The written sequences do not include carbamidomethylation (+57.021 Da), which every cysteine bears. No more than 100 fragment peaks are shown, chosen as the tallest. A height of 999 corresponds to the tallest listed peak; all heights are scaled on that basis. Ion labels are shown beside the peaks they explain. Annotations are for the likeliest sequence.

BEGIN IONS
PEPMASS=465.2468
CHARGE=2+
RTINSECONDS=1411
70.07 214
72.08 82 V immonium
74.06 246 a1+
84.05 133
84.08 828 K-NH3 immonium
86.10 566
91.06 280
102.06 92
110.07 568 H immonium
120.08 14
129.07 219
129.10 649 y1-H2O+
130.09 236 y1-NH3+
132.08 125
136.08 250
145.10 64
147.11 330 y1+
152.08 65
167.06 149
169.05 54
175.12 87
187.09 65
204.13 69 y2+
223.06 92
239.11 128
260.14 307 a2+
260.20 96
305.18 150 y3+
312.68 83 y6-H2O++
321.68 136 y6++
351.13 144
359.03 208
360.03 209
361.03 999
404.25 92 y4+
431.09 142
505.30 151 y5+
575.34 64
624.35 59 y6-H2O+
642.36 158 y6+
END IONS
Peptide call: TWHTVTGK (99%)
Theoretical neutral mass: 928.4767 Da; Share of listed intensity explained: 48%; Backbone bonds with an ion: 6 of 7; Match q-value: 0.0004; Protein match: NADH dehydrogenase [ubiquinone] 1 beta subcomplex subunit 2 (At1g76200, Q8LDK3); Location: 22-29; Observed mass: 928.479 Da; Order not fixed by the main ion series: T1-W2

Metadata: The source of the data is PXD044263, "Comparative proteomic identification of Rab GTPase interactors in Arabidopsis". The specimen is from Arabidopsis thaliana. Experimental condition: strain: Col-0; material: roots; treatment: naphthyl acetic acid; dose: 5 µM; time: 3 days after treatment (17 days growth); medium: 0.3x Murashige and Skoog, 1% sucrose, liquid; extract: anti-GFP co-immunoprecipitation of crosslinked microsomes. For digestion, trypsin was used. Measurements were performed with Q Exactive as the instrument.